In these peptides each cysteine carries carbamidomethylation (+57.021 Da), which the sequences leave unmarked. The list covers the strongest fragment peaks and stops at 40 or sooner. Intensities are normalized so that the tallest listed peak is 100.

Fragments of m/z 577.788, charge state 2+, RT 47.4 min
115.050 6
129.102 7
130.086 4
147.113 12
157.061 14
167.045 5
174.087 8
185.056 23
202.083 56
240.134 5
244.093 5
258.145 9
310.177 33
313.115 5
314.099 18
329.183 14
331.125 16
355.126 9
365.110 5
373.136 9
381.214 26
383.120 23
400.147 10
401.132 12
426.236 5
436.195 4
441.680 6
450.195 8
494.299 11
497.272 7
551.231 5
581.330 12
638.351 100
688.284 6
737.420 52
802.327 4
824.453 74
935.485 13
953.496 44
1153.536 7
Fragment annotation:
* 129.102 = y(1)-H2O+
* 130.086 = y(1)-NH3+
* 147.113 = y(1)+
* 174.087 = a(2)+
* 185.056 = b(2)-NH3+
* 202.083 = b(2)+
* 240.134 = int GSL-H2O
* 244.093 = int NE
* 258.145 = int GSL
* 310.177 = y(2)+
* 313.115 = b(3)-H2O+
* 314.099 = b(3)-NH3+
* 329.183 = int GSLA
* 331.125 = b(3)+
* 381.214 = y(3)+
* 400.147 = b(4)-H2O+
* 401.132 = b(4)-NH3+
* 494.299 = y(4)+
* 581.330 = y(5)+
* 638.351 = y(6)+
* 737.420 = y(7)+
* 824.453 = y(8)+
* 935.485 = y(9)-H2O+
* 953.496 = y(9)+
Sequences that fit:
1. SNESVGSLAYK [almost certain]
Elemental formula: C49H79N13O19
Calculated monoisotopic mass: 1153.5615 Da
Share of listed intensity explained: 82%
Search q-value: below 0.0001
Residues the ladder does not order: S1-N2

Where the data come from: Sample conditions: organism: Cuerna striata; material: spermatostyles (pooled from several males); extract: SDS-PAGE gel slice, in-gel tryptic digest; fraction: gel slice 4. Digestion protease: trypsin. The mass spectrometer was Orbitrap Fusion Lumos.